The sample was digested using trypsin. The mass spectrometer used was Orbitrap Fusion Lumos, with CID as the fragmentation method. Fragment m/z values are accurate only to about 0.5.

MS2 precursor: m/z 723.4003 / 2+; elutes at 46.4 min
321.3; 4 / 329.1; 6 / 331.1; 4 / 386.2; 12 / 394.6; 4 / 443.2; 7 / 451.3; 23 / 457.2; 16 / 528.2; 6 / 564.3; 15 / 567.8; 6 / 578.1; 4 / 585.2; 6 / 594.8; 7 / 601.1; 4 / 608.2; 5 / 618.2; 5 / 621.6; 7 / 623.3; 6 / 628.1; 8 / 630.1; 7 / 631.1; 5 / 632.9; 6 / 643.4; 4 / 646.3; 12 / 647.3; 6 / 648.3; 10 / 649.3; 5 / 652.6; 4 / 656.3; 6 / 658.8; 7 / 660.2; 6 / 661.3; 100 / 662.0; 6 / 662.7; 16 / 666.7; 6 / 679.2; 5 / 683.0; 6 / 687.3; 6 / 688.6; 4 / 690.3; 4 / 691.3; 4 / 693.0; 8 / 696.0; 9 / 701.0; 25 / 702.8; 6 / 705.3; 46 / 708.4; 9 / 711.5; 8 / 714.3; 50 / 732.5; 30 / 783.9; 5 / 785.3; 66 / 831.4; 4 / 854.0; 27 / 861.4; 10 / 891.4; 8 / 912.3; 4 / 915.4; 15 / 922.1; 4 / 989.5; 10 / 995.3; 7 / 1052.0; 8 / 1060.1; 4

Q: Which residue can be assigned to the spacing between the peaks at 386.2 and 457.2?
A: The separation is 71.0, consistent with alanine (A) at residue mass 71.0.

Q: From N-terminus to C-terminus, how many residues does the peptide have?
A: Number of residues: 11.

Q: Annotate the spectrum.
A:
ion	m/z
y1+ +K[+304.2071]	451.3
y2+ +I	564.3
y3+ +P	661.3
y4+ +A	732.5
y5+ +E	861.4
y6+ +Q	989.5
y9++ +AGA	594.8
y10++ +Q	658.8
b3+ +[+42.0106]-SQA	329.1
b4+ +G	386.2
b5+ +A	457.2
b6+ +Q	585.2
b8+ +EA	785.3
y3-H2O+	643.4

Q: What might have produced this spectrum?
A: [+42.0106]-SQAGAQEAPIK[+304.2071] (prob. 0.99)

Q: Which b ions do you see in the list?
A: b3, b4, b5, b6 and b8.

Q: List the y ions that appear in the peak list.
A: y1, y2, y3, y4, y5, y6, y9 and y10.